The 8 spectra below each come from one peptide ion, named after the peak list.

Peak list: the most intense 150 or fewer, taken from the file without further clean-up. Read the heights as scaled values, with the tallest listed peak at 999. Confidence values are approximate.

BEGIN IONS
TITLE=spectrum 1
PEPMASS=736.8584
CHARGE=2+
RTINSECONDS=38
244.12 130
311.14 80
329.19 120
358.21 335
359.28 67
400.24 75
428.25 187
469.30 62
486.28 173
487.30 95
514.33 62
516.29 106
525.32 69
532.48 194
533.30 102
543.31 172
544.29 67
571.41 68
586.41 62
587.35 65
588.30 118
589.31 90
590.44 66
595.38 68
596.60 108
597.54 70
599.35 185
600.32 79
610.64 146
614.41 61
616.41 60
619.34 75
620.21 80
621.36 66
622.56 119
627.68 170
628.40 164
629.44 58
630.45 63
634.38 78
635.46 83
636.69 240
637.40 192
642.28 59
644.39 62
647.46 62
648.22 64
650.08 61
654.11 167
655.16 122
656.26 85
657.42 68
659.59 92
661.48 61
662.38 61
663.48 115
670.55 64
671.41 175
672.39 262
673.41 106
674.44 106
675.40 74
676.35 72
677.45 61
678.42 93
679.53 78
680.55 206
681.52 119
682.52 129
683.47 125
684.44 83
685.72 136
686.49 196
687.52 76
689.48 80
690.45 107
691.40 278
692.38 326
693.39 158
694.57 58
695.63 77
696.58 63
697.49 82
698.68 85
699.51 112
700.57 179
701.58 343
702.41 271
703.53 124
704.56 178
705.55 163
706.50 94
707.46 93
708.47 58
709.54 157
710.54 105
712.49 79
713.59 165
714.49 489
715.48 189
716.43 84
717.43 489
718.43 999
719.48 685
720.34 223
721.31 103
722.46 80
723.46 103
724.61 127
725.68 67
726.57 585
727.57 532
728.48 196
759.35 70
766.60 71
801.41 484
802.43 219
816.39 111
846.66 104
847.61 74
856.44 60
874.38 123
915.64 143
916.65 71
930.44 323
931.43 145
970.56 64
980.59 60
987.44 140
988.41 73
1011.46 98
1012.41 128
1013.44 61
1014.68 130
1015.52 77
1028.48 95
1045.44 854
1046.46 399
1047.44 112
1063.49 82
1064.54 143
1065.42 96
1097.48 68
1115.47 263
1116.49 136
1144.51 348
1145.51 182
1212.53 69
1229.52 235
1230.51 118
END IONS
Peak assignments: 244.12 = y2; 311.14 = b3-H2O; 329.19 = b3; 358.21 = y3; 359.28 = y3 M+1; 400.24 = a4; 428.25 = b4; 469.30 = y4-NH3; 486.28 = y4; 525.32 = b5-H2O; 543.31 = b5; 544.29 = b5 M+1; 599.35 = y5; 600.32 = y5 M+1; 672.39 = b6; 673.41 = b6 M+1; 714.49 = y6; 715.48 = y6 M+1; 759.35 = b7; 801.41 = y7; 802.43 = y7 M+1; 856.44 = b8-H2O; 874.38 = b8; 930.44 = y8; 931.43 = y8 M+1; 987.44 = b9; 988.41 = b9 M+1; 1028.48 = y9-NH3; 1045.44 = y9; 1046.46 = y9 M+1; 1097.48 = b10-H2O; 1115.47 = b10; 1116.49 = b10 M+1; 1144.51 = y10; 1145.51 = y10 M+1; 1212.53 = b11-NH3; 1229.52 = b11; 1230.51 = b11 M+1
Top hit: LSQVDESDLQNPK
Certainty: confident
Other possibilities: none

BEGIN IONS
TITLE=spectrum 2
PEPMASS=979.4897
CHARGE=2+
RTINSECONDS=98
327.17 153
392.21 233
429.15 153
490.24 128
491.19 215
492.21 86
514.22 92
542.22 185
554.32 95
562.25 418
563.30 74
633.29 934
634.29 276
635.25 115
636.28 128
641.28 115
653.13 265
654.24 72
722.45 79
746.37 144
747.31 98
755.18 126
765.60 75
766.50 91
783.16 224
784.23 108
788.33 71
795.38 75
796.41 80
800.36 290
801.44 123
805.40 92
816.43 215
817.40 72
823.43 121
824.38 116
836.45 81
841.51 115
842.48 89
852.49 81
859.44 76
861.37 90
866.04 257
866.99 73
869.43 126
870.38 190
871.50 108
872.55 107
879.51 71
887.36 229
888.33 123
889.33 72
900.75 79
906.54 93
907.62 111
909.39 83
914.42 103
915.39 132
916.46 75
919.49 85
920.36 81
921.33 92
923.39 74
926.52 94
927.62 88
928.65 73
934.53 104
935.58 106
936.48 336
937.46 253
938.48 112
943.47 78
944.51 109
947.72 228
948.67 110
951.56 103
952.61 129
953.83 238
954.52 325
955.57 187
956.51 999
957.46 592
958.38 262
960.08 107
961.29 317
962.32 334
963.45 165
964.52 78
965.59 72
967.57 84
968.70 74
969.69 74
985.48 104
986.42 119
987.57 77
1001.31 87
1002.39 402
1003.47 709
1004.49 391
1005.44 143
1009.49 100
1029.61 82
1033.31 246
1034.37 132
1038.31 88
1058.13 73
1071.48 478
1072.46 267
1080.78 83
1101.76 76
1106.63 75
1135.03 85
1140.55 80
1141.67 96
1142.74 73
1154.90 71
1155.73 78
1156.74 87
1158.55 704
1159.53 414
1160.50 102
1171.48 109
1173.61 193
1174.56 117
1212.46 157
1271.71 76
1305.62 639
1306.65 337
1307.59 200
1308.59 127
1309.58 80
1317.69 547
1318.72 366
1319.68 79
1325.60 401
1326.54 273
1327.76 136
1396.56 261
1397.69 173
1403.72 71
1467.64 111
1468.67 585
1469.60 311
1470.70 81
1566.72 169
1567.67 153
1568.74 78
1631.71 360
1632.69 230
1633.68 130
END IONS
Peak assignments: 327.17 = b3; 392.21 = y3; 490.24 = b4; 491.19 = y4; 492.21 = y4 M+1; 562.25 = y5; 563.30 = y5 M+1; 633.29 = y6; 634.29 = y6 M+1; 636.28 = b5-NH3; 746.37 = y7; 800.36 = b6; 801.44 = b6 M+1; 816.43 = y14++; 866.04 = y15++; 869.43 = b7-H2O; 870.38 = b7-NH3; 871.50 = b7-NH3 M+1; 887.36 = b7; 888.33 = b7 M+1; 956.51 = y9; 957.46 = y9 M+1; 1002.39 = b8; 1071.48 = y10; 1072.46 = y10 M+1; 1140.55 = y11-H2O; 1158.55 = y11; 1159.53 = y11 M+1; 1212.46 = b10; 1305.62 = y12; 1306.65 = y12 M+1; 1325.60 = b11; 1326.54 = b11 M+1; 1467.64 = b13; 1468.67 = y13; 1469.60 = y13 M+1; 1566.72 = b14; 1567.67 = b14 M+1; 1631.71 = y14; 1632.69 = y14 M+1
Top hit: NLVYYFSDPLIAAVC(+57.02)GR
Certainty: confident
Other possibilities: none

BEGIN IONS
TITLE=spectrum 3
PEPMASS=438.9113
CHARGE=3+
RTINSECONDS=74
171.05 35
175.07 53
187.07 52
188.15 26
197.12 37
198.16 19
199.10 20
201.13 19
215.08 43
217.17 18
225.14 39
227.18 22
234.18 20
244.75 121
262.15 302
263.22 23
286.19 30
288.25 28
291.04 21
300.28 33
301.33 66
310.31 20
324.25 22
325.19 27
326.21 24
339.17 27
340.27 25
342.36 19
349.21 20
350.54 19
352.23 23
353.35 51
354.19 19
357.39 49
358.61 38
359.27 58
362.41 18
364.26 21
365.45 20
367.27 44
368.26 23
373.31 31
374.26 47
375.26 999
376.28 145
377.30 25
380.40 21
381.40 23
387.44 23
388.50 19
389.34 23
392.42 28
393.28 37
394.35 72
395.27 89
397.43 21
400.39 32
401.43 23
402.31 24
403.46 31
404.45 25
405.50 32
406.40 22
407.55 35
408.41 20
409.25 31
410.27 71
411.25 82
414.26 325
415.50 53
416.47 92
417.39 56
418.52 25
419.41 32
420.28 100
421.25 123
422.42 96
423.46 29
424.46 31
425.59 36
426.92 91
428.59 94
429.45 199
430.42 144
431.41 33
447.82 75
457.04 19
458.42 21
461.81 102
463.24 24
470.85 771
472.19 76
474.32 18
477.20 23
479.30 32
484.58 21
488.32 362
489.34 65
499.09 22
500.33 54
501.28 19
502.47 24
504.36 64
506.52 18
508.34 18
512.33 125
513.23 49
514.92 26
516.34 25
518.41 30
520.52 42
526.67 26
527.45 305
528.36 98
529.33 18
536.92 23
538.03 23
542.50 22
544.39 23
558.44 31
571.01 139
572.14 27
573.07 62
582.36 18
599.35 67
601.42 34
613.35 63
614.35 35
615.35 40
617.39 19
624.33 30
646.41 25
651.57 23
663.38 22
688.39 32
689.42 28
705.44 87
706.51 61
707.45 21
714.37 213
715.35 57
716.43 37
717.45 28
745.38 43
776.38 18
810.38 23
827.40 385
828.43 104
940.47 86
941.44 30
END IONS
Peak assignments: 244.75 = y4++; 262.15 = y2; 375.26 = y3; 376.28 = y3 M+1; 411.25 = b4-H2O; 414.26 = b8++; 461.81 = b9-H2O++; 470.85 = b9++; 488.32 = y4; 489.34 = y4 M+1; 527.45 = b10++; 571.01 = b11++; 599.35 = b6; 601.42 = y5; 714.37 = b7; 715.35 = b7 M+1; 827.40 = b8; 828.43 = b8 M+1; 940.47 = b9; 941.44 = b9 M+1
Top hit: VAEEVADLLLSR
Certainty: confident
Other possibilities: none

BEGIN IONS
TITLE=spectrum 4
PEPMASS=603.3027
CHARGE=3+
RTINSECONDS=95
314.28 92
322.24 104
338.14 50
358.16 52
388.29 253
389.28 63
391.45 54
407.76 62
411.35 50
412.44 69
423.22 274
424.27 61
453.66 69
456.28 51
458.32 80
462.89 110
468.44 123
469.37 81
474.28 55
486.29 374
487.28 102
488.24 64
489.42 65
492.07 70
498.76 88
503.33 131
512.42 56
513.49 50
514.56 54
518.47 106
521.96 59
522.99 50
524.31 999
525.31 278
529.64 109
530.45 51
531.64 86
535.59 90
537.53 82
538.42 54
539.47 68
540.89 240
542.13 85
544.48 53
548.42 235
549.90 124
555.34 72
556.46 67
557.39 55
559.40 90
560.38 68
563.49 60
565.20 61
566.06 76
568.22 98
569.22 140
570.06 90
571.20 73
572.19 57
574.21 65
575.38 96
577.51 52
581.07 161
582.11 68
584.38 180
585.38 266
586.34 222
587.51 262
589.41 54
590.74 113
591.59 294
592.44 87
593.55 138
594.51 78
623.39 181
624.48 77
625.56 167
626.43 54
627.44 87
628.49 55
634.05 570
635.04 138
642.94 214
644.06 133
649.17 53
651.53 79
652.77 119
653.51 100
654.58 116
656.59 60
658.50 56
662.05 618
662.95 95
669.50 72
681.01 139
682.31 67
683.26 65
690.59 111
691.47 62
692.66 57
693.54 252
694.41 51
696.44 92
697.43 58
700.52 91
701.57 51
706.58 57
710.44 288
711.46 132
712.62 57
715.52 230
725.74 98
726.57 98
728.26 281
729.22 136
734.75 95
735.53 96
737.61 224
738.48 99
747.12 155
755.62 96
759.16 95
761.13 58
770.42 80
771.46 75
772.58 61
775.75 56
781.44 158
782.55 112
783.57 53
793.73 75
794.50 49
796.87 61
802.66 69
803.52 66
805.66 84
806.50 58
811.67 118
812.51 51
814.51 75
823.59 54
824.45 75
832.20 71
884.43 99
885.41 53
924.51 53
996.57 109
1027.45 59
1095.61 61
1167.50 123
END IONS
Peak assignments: 322.24 = y2; 423.22 = y3; 424.27 = y3 M+1; 462.89 = y8++; 486.29 = b5; 487.28 = b5 M+1; 524.31 = y4; 525.31 = y4 M+1; 540.89 = y10++; 634.05 = b13-H2O++; 642.94 = b13++; 662.05 = y12++; 693.54 = b14++; 728.26 = b7; 729.22 = b7 M+1; 747.12 = y14++; 811.67 = y15++; 884.43 = b9; 885.41 = b9 M+1; 924.51 = y8
Top hit: GEEGILEGVEASITTFR
Certainty: confident
Other possibilities: none

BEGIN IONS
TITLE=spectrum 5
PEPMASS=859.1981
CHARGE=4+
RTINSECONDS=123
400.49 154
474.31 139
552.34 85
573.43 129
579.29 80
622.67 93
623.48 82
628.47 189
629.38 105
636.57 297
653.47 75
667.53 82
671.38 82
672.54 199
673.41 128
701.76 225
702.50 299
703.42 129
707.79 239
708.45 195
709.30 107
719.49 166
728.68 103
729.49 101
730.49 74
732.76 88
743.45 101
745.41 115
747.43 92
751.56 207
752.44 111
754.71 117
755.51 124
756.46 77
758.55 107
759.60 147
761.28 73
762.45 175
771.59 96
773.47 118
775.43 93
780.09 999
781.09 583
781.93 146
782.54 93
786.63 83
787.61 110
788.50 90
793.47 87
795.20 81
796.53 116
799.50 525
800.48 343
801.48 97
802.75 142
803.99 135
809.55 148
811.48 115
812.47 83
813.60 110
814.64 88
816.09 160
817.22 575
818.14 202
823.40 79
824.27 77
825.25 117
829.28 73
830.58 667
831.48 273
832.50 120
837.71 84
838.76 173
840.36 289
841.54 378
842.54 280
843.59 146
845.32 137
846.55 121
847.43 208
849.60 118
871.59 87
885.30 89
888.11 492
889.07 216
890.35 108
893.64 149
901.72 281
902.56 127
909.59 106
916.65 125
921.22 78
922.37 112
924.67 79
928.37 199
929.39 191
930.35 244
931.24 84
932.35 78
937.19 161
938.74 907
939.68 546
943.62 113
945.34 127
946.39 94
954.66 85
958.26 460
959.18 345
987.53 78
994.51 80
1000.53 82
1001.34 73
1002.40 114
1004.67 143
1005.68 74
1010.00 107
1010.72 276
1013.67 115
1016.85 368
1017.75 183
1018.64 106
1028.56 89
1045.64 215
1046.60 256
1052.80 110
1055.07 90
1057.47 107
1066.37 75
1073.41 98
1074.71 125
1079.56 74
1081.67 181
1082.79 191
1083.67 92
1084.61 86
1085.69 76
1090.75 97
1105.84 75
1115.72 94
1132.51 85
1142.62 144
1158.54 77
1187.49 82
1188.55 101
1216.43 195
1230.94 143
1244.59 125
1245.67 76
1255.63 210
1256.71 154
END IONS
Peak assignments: 573.43 = y5; 702.50 = y6; 703.42 = y6 M+1; 762.45 = b7; 780.09 = y14++; 799.50 = y7; 800.48 = y7 M+1; 817.22 = b17++; 830.58 = y15++; 888.11 = b19++; 930.35 = y8 or b9; 937.19 = y18++; 938.74 = b20++; 958.26 = b21-H2O++; 987.53 = b10; 1010.72 = y19++; 1016.85 = b22++; 1158.54 = y10; 1244.59 = b13; 1245.67 = b13 M+1; 1255.63 = y11; 1256.71 = y11 M+1
Top hit: FPIGISFPAGSGLVAFAAATGVM(+15.99)PLDMPESVLVR
Certainty: fairly confident
Other possibilities: none

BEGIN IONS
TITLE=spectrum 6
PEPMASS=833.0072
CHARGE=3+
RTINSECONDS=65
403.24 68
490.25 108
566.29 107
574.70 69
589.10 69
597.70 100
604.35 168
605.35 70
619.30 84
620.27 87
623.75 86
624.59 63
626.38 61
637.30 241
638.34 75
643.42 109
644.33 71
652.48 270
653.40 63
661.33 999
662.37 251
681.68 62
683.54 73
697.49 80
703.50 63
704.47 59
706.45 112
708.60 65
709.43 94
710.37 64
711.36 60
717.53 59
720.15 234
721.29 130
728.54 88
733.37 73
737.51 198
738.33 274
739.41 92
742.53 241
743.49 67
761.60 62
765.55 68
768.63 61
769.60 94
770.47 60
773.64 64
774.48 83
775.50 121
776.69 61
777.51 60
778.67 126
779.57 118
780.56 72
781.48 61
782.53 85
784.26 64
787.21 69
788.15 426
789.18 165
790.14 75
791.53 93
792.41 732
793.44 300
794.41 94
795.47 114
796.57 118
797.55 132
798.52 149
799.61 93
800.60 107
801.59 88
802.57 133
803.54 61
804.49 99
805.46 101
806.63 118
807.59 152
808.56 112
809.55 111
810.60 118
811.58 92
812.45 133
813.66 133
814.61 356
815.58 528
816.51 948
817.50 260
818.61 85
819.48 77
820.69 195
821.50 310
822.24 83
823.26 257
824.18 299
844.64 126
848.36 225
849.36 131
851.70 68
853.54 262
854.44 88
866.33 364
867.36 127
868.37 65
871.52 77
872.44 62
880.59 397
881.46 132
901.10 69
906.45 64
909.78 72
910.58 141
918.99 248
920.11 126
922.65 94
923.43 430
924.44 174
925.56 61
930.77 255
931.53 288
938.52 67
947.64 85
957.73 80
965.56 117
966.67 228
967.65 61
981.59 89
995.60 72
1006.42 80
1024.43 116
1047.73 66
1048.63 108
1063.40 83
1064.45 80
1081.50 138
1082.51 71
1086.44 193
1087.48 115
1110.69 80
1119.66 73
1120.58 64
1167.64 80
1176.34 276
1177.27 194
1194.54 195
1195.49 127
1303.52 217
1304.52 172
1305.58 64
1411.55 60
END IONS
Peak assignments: 403.24 = b4; 490.25 = y4; 566.29 = b5; 604.35 = y5; 605.35 = y5 M+1; 619.30 = b6-H2O; 620.27 = b6-NH3; 626.38 = b14++; 637.30 = b6; 638.34 = b6 M+1; 661.33 = y6; 662.37 = y6 M+1; 706.45 = b15++; 737.51 = y13++; 738.33 = b7; 739.41 = b7 M+1; 788.15 = y14++ or b16++; 792.41 = y7; 793.44 = y7 M+1; 816.51 = y15++; 848.36 = b9-H2O; 853.54 = b17++; 866.33 = b9; 867.36 = b9 M+1; 880.59 = y17++; 918.99 = b18++; 923.43 = y8 or b10; 947.64 = b19++; 966.67 = y19++; 1006.42 = b11-H2O; 1024.43 = b11; 1081.50 = b12; 1082.51 = b12 M+1; 1086.44 = y9; 1087.48 = y9 M+1; 1194.54 = b13; 1195.49 = b13 M+1; 1303.52 = y11; 1304.52 = y11 M+1; 1411.55 = b15
Top hit: GQGC(+57.02)YATGAGTGIGC(+57.02)YMMGNDDLK
Certainty: confident
Other possibilities: none

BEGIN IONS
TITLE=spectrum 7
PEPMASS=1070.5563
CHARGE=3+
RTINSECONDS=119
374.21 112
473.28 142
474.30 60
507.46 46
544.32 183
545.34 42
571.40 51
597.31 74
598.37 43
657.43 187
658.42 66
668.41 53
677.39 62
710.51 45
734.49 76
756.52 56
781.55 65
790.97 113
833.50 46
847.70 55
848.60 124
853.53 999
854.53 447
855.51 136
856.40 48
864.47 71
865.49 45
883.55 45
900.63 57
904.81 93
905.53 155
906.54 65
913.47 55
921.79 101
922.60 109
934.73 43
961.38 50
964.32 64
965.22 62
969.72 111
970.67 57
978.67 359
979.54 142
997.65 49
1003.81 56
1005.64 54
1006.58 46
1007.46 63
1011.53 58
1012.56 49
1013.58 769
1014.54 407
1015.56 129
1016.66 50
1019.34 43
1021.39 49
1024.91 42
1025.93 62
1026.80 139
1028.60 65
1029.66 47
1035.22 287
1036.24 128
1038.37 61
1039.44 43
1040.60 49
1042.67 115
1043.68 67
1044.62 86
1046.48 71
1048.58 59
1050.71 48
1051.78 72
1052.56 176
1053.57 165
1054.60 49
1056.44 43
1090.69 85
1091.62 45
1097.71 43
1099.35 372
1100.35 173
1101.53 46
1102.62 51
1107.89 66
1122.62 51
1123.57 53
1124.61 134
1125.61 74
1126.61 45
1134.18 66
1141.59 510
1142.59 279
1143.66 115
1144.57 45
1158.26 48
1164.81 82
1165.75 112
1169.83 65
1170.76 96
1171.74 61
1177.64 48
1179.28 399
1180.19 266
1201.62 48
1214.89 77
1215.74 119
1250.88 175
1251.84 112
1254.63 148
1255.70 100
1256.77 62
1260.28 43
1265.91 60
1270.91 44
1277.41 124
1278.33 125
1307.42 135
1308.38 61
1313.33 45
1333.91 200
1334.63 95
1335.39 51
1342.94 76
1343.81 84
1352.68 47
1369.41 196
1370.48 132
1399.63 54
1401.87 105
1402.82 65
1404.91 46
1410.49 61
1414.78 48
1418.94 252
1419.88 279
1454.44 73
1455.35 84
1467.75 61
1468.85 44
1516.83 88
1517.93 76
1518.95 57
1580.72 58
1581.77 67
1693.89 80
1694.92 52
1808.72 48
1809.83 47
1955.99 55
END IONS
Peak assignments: 374.21 = y3; 473.28 = y4; 474.30 = y4 M+1; 544.32 = y5; 545.34 = y5 M+1; 597.31 = b6; 657.43 = y6; 658.42 = y6 M+1; 710.51 = b7; 734.49 = b14++; 756.52 = y7; 781.55 = b8; 790.97 = b15++; 853.53 = y8; 854.53 = y8 M+1; 864.47 = b9-H2O; 865.49 = b9-H2O M+1; 904.81 = b17++; 969.72 = b18-H2O++; 978.67 = b18++; 1011.53 = b10-H2O; 1013.58 = y9; 1014.54 = y9 M+1; 1035.22 = b19++; 1099.35 = b20++; 1123.57 = y10-H2O; 1124.61 = y10-NH3; 1125.61 = y10-NH3 M+1; 1141.59 = y10; 1142.59 = y10 M+1; 1164.81 = y20++; 1179.28 = b21++; 1201.62 = b12; 1250.88 = y22++; 1254.63 = y11; 1255.70 = y11 M+1; 1277.41 = b23++; 1307.42 = y23++; 1333.91 = b24++ or y24-H2O++; 1369.41 = b25++; 1401.87 = y12; 1402.82 = y12 M+1; 1418.94 = b26++; 1454.44 = b27++; 1467.75 = b14; 1468.85 = b14 M+1; 1516.83 = y13; 1517.93 = y13 M+1; 1580.72 = b15; 1581.77 = b15 M+1; 1693.89 = b16; 1694.92 = b16 M+1; 1955.99 = b18
Top hit: LPSDLAIATFGDHELLDFLQC(+57.02)PVLAVAQR
Certainty: confident
Other possibilities: none

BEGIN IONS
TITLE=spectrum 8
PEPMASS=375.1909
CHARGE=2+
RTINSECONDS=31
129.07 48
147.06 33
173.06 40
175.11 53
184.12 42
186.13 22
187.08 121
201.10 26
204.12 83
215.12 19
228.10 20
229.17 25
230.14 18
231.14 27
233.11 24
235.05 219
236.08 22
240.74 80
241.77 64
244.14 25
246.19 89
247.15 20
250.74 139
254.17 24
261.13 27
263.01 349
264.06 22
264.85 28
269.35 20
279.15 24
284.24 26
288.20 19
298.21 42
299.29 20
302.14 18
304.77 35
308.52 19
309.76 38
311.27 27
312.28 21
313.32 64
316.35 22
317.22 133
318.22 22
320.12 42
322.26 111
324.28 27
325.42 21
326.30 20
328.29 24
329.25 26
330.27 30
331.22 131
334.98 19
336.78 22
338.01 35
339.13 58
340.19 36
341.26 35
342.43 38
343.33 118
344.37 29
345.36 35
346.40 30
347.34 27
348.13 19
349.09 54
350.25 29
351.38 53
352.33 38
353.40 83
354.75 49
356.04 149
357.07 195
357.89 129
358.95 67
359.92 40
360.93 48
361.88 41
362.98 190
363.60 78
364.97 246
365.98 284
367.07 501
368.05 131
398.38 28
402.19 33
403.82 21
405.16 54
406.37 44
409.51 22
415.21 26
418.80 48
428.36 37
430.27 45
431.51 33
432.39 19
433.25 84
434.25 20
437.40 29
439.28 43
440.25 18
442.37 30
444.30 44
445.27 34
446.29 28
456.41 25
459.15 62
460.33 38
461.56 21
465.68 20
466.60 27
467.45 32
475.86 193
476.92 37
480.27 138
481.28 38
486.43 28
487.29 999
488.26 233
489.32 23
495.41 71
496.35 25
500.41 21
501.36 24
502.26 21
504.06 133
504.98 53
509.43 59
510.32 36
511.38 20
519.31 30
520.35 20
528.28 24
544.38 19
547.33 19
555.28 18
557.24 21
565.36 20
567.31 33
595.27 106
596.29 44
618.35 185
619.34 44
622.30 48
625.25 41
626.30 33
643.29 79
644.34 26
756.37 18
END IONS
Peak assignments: 175.11 = y1; 235.05 = a2; 246.19 = y2; 263.01 = b2; 317.22 = y3; 320.12 = b3; 367.07 = p-NH3++; 415.21 = b4-H2O; 430.27 = y4; 433.25 = b4; 434.25 = b4 M+1; 487.29 = y5; 488.26 = y5 M+1; 557.24 = b6-H2O; 618.35 = y6; 619.34 = y6 M+1
Top hit: MMGLAAR
Certainty: confident
Other possibilities: none

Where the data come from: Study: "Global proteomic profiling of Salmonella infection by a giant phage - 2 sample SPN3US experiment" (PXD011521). The study profiles the proteome of Salmonella enterica serovar Typhimurium cells infected with the giant phage SPN3US. It compares them with an uninfected culture at 20 minutes post infection. Each sample's gel lane was cut into six slices that were analysed separately. For digestion, trypsin was used. MS/MS acquired on LTQ Orbitrap Velos. Fragment masses are of low resolution, good to about 0.5 m/z.